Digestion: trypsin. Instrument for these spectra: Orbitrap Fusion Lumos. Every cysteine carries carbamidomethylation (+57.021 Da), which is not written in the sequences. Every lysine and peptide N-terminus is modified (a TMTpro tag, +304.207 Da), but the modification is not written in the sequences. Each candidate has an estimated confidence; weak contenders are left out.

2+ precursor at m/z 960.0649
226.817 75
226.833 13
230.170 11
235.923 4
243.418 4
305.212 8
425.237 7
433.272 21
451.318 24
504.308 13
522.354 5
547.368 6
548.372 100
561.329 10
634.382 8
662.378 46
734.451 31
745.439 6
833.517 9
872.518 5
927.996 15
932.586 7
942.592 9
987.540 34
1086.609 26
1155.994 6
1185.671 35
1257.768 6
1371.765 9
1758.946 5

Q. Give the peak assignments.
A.
m/z 451.32: y_1
m/z 548.37: y_2
m/z 734.45: y_3
m/z 833.52: y_4
m/z 932.59: y_5
m/z 433.27: b_1
m/z 504.31: b_2
m/z 561.33: b_3
m/z 662.38: b_4
m/z 872.52: b_6
m/z 987.54: b_7
m/z 1086.61: b_8
m/z 1185.67: b_9
m/z 1371.77: b_10
m/z 634.38: a_4
m/z 425.24: PIDV internal
m/z 305.21: cleaved tag

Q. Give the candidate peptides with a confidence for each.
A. QAGTPIDVVWPK (near certain, 99%)

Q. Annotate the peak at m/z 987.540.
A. That's b_7 at m/z 987.540, in other words the first 7 residues (QAGTPID), charge 1+.